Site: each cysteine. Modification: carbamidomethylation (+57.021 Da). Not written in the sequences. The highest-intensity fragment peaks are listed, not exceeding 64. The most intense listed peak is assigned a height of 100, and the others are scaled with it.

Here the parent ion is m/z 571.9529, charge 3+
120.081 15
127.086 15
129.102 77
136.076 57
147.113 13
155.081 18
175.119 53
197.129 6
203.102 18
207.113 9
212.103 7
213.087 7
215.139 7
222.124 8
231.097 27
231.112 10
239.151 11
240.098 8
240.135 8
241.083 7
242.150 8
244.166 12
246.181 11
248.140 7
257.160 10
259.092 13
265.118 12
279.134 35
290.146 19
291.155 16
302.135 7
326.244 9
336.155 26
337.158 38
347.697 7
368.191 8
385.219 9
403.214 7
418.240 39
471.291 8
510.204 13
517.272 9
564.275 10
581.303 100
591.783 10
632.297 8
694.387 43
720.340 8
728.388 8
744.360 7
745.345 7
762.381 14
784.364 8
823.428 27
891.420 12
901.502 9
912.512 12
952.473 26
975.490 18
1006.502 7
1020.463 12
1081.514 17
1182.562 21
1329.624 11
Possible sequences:
* KQQFTEEEIYKDR, confident
Mods: none
Error: -0.1 ppm
Explained intensity: 60%
Backbone bonds with an ion: 11 of 12
Assignments: b(2)-H2O^2 at 120.081, imm(Y) at 136.076, y(1) at 175.119, internal-TE-CO at 203.102, internal-TE-H2O at 213.087, internal-TE at 231.097, b(2)-H2O at 239.151, b(2)-NH3 at 240.135, internal-EE-H2O at 241.083, b(2) at 257.160, internal-EE at 259.092, y(2) at 290.146, y(4)^2 at 291.155, y(5)^2 at 347.697, b(3)-NH3 at 368.191, b(3) at 385.219, y(6)-H2O^2 at 403.214, y(3) at 418.240, y(4)-NH3 at 564.275, y(4) at 581.303, y(9)^2 at 591.783, y(5) at 694.387, y(11)-H2O^2 at 720.340, b(6)-H2O at 744.360, b(6)-NH3 at 745.345, b(6) at 762.381, y(6) at 823.428, b(7) at 891.420, y(7) at 952.473, b(8) at 1020.463, y(8) at 1081.514, y(9) at 1182.562, y(10) at 1329.624

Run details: Sample origin: Homo sapiens. The sample: clinical group: histologically normal; time: adult; material: B cells; extract: basic reversed-phase peptide fractionation; method: basic reversed-phase fractionation, LTQ Orbitrap Elite; fraction: 17. MS2 fragmentation method: HCD.